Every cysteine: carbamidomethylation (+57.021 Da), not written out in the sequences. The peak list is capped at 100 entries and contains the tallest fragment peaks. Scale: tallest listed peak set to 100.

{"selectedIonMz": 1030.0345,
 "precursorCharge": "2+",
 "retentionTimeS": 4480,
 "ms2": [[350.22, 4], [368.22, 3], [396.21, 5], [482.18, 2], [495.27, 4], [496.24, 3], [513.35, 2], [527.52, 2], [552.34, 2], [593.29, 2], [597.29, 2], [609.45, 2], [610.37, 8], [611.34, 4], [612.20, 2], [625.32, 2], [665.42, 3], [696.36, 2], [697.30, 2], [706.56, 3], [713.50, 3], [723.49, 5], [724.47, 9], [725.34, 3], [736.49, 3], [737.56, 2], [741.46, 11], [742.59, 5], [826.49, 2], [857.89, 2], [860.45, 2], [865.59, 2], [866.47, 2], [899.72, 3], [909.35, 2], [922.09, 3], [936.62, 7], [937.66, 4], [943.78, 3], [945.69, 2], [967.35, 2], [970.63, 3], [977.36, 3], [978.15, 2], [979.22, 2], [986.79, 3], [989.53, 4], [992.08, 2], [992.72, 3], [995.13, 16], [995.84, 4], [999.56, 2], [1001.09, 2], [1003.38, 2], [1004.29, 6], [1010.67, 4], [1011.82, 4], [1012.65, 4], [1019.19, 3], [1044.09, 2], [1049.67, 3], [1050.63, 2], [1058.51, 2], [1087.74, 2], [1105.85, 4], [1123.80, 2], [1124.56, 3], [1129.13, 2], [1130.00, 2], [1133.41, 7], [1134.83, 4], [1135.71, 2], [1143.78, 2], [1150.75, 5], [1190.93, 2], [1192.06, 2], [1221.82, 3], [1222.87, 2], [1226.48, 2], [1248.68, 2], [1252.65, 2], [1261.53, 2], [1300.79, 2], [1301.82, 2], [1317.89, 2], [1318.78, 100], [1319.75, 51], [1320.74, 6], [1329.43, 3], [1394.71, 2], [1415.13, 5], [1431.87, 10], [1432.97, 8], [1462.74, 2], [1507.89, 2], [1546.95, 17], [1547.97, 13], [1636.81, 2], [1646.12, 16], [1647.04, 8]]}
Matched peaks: 1318.78 [y12], 1319.75 [y12 13C], 1546.95 [y14], 1646.12 [y15], 1547.97 [y14 13C], 741.46 [b7], 1431.87 [y13], 724.47 [b7-NH3], 1647.04 [y15 13C], 1432.97 [y13 13C], 610.37 [b6-H2O], 936.62 [y8], 742.59 [b7 13C], 723.49 [b7-H2O], 1150.75 [y10], 937.66 [y8 13C], 1010.67 [b10], 1049.67 [y9], 992.72 [b10-H2O], 665.42 [y5], 736.49 [y6], 1221.82 [y11], 725.34 [b7-NH3 13C], 713.50 [a7], 1301.82 [y12-NH3], 1222.87 [y11 13C], 1300.79 [y12-H2O], 1123.80 [b11], 865.59 [y7], 1394.71 [b14], 1050.63 [y9 13C], 737.56 [y6 13C], 1507.89 [b15]
Suggested sequence: ENGIVDLPATLAEALEEFK
Estimated probability: 99%
Mods: none; Elemental formula: C92H147N21O32; Error: +1.1 ppm; Share of listed intensity explained: 62%; Bonds covered: 12 of 18; Source protein: Glutamine synthetase (glnA, P12425); Location: 382-400; Species: Bacillus subtilis; Neutral mass: 2058.054 Da

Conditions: Species: Bacillus subtilis subsp. subtilis str. 168. Experimental condition: strain: 168 trp+; material: cells (intracellular proteins); extract: Lys-C digest; method: LTQ Orbitrap Elite, CID. Precursors were fragmented using CID. The fragment scans are low resolution (about ±0.5 m/z).